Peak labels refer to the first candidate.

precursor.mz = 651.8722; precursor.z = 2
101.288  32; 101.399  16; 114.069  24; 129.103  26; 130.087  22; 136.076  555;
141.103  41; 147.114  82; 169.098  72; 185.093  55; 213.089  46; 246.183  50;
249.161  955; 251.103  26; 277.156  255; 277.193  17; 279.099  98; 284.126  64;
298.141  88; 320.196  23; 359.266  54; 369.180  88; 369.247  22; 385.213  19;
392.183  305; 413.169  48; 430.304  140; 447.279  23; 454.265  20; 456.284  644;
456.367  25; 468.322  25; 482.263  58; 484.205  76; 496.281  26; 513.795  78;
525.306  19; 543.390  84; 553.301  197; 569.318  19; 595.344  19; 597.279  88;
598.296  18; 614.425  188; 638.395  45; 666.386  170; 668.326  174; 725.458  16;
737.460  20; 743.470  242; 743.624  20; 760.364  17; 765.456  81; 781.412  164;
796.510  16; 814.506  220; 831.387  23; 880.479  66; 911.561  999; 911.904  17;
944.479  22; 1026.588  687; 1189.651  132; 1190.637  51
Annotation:
  147.114 y1 +K
  246.183 y2 +V
  359.266 y3 +L
  430.304 y4 +A
  543.390 y5 +L
  614.425 y6 +A
  743.470 y7 +E
  814.506 y8 +A
  911.561 y9 +P
  456.284 y9(2+)
  1026.588 y10 +D
  513.795 y10(2+)
  1189.651 y11 +Y
  277.156 b2 +LY
  392.183 b3 +D
  944.479 b9
  129.103 y1-H2O
  130.087 y1-NH3
  725.458 y7-H2O
  447.279 y9-H2O(2+)
  249.161 a2
  141.103 PA-CO internal
  169.098 PA internal
  185.093 DP-CO internal
  213.089 DP internal
  251.103 YD-CO internal
  279.099 YD internal
  284.126 DPA internal
  298.141 PAE internal
  369.180 PAEA internal
  385.213 AEAL internal
  413.169 DPAE internal
  482.263 PAEAL internal
  553.301 PAEALA internal
  136.076 immonium Y
Proposed peptides:
  LYDPAEALALVK [99%]
Elemental formula: C61H99N13O18; Calculated monoisotopic mass: 1301.7231 Da; Precursor mass error: +5.2 ppm

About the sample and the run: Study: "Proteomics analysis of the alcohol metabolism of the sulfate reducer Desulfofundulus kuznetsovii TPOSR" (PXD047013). Organism(s): Desulfofundulus sp. TPOSR. Sample conditions: strain: TPOSR (DSM 110707); genome: GCF_011393055.1; material: cells; treatment: lactate (20 mM) as electron donor; time: mid-exponential phase. Peptides were generated by digestion with trypsin. Which instrument and fragmentation? Orbitrap Exploris 480 and HCD.